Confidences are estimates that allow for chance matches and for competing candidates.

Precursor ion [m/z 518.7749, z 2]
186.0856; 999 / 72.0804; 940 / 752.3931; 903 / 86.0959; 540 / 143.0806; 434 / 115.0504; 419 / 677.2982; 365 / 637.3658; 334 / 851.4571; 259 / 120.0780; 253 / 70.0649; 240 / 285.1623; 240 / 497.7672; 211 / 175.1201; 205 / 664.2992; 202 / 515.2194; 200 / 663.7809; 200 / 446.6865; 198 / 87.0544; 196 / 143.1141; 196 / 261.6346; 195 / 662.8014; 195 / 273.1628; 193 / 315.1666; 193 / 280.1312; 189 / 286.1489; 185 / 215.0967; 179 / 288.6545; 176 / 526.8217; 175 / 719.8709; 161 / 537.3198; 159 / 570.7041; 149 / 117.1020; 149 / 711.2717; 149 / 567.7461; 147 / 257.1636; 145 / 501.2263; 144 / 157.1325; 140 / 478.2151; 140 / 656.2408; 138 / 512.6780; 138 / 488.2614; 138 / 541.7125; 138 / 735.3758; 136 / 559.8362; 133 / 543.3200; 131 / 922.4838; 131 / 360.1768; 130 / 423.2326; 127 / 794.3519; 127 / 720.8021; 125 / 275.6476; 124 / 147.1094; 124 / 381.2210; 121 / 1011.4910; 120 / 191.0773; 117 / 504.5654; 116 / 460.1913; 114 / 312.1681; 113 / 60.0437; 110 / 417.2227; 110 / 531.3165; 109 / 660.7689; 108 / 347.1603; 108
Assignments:
| m/z | ion |
|---|---|
| 175.1201 | y1 |
| 423.2326 | y3 |
| 637.3658 | y5 |
| 752.3931 | y6 |
| 851.4571 | y7 |
| 922.4838 | y8 |
| 115.0504 | b1 |
| 186.0856 | b2 |
| 501.2263 | b5 |
| 735.3758 | y6-NH3 |
| 417.2227 | y7-H2O++ |
| 87.0544 | a1 |
| 257.1636 | a3 |
| 72.0804 | immonium V |
| 86.0959 | immonium L/I |
| 120.0780 | immonium F |
Sequence: [Carbamyl]-AAVDTLTFR
Match confidence: 90%
PTMs: carbamylation on the N-terminus
Formula: C45H73N13O15
Calculated monoisotopic mass: 1035.5349 Da
Precursor error: +0.3 ppm
Share of listed intensity explained: 42%
Bond coverage: 7 of 8
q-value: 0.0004
Organism: Haloferax mediterranei
Observed mass: 1035.535 Da
Residues the ladder does not order: T7-F8

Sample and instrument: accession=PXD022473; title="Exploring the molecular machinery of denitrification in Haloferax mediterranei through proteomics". Taxon: Haloferax mediterranei ATCC 33500. Digest: trypsin. Tandem mass spectra were obtained by CID.